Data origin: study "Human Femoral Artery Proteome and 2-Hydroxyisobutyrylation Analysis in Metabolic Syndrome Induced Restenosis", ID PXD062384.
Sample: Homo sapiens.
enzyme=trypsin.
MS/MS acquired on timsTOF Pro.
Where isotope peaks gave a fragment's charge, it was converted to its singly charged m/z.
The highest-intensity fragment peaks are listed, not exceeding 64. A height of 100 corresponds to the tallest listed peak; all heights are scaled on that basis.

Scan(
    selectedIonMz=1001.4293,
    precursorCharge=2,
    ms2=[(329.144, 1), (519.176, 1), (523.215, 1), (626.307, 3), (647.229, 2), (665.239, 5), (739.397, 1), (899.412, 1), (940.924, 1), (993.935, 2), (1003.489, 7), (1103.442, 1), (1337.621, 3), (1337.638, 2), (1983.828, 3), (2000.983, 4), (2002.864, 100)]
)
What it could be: {"C(+119.00)VNTQPGFHC(+57.02)LPC(+57.02)PPR": "35%"}
Precursor neutral mass: 2000.844 Da
Annotated peaks: b4-18 519.176 | y5 626.307 | b5-18 647.229 | b5 665.239 | y6 739.397 | y7 899.412 | b9 1103.442 | y11 1337.621